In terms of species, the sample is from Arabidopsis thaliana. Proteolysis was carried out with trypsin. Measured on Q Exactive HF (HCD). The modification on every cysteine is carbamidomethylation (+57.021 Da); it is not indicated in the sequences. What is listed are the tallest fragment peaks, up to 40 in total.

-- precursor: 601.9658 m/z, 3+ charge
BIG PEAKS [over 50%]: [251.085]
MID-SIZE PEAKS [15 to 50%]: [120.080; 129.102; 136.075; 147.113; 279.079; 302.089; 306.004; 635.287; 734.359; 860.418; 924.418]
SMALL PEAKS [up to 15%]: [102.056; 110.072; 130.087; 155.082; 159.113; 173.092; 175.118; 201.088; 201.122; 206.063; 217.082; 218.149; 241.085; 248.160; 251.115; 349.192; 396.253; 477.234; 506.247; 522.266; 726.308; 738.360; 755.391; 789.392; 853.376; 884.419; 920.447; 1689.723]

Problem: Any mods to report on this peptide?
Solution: Nope.

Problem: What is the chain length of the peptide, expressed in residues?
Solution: The peptide has 16 residues.

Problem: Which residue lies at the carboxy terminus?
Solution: Residue: lysine (K).

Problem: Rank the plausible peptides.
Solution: AEEKPTVESVVEEETK (confidence 99%)

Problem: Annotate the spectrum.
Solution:
y1 147.11
y2 248.16
y4 506.25
y5 635.29
y6 734.36
y8 920.45
b2 201.09
b7 755.39
y1-H2O 129.10
y1-NH3 130.09
b7-NH3 738.36
b9-H2O(2+) 477.23
a2 173.09
Imm-E 102.06

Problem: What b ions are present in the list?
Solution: b2 and b7.

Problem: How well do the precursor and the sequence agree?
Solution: A theoretical m/z of 601.9668 puts the error at -1.7 ppm.